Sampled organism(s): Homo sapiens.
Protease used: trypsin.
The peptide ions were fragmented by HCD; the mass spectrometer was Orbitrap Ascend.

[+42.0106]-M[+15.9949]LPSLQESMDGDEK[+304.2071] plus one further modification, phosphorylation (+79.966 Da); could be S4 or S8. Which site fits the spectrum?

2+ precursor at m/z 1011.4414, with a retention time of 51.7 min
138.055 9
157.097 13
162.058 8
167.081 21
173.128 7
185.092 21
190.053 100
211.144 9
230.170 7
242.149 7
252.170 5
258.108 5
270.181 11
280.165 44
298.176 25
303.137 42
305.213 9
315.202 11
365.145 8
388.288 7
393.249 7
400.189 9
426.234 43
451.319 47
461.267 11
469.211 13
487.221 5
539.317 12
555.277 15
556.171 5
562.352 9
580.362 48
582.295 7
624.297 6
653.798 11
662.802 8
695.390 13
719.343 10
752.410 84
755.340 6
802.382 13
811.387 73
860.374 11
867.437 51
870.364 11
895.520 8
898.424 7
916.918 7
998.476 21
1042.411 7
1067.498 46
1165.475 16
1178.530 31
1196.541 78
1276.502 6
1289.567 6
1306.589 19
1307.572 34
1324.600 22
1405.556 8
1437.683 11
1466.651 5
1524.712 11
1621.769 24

It is on S8, making the peptide [+42.0106]-M[+15.9949]LPSLQES[+79.9663]MDGDEK[+304.2071]. b4 at 487.221 and y7 at 1165.475 can be explained by S8 but not by S4.

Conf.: very strong
Peak annotations: 451.319 is y1 | 580.362 is y2 | 695.390 is y3 | 752.410 is y4 | 867.437 is y5 | 998.476 is y6 | 1165.475 is y7 | 860.374 is y12++ | 916.918 is y13++ | 190.053 is b1 | 303.137 is b2 | 400.189 is b3 | 487.221 is b4 | 562.352 is y2-H2O | 1067.498 is y7-H3PO4 | 1196.541 is y8-H3PO4 | 1276.502 is y8-H2O | 1324.600 is y9-H3PO4 | 1405.556 is y9-NH3 | 662.802 is y9-H3PO4++ | 1437.683 is y10-H3PO4 | 719.343 is y10-H3PO4++ | 1524.712 is y11-H3PO4 | 1621.769 is y12-H3PO4 | 811.387 is y12-H3PO4++ | 469.211 is b4-H2O | 582.295 is b5-H2O | 162.058 is a1 | 157.097 is internal PS-CO | 167.081 is internal PS-H2O | 185.092 is internal PS | 211.144 is internal LP | 242.149 is internal LQ | 258.108 is internal QE | 280.165 is internal LPS-H2O | 298.176 is internal LPS | 426.234 is internal PSLQ | 555.277 is internal PSLQE | 305.213 is cleaved tag